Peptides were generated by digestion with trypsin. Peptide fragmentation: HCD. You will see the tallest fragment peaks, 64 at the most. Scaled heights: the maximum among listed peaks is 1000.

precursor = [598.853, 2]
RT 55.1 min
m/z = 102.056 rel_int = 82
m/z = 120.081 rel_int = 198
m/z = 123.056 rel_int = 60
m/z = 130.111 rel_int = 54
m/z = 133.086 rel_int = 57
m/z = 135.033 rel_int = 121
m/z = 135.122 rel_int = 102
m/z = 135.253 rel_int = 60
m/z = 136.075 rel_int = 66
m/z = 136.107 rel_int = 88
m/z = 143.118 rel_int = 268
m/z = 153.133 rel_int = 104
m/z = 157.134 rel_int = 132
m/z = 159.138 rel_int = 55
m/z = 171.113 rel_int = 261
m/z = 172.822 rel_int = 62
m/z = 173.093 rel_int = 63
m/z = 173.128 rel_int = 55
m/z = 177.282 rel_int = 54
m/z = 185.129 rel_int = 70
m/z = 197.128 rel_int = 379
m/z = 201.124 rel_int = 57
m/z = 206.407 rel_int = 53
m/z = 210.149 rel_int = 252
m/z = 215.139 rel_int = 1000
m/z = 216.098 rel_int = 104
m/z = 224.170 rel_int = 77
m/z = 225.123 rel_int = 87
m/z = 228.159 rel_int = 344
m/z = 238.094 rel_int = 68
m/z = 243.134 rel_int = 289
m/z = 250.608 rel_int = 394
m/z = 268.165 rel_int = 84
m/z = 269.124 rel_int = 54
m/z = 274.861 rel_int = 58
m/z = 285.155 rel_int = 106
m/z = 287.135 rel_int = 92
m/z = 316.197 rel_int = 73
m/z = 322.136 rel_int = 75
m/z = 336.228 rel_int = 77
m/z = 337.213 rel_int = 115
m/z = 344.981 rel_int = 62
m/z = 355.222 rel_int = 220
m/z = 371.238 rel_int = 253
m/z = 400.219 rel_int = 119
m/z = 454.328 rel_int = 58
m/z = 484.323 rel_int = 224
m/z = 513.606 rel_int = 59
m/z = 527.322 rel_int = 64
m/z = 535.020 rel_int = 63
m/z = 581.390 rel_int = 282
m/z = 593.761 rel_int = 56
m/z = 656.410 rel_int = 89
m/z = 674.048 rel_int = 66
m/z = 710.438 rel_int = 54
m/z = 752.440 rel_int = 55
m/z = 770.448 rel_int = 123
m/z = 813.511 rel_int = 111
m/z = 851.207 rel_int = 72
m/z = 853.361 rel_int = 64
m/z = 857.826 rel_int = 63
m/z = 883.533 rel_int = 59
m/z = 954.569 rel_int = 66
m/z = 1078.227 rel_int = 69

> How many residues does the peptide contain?
The peptide has 11 residues.

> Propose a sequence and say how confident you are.
ELALNTALFAK(+6.02), very strong

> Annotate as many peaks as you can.
153.133 [y1]; 224.170 [y2]; 371.238 [y3]; 484.323 [y4]; 656.410 [y6]; 770.448 [y7]; 883.533 [y8]; 954.569 [y9]; 243.134 [b2]; 135.122 [y1-18]; 136.107 [y1-17]; 752.440 [y7-18]; 225.123 [b2-18]; 102.056 [a1]; 215.139 [a2]; 269.124 [internal NTA-18]; 287.135 [internal NTA]; 400.219 [internal ALNT]; 120.081 [immonium F]

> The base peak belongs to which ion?
m/z 215.139 is labelled a2, which refers to the first 2 residues (EL), charge 1+, minus CO.

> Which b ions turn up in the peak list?
b2.

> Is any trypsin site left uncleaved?
Zero.

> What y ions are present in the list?
y1, y2, y3, y4, y6, y7, y8 and y9.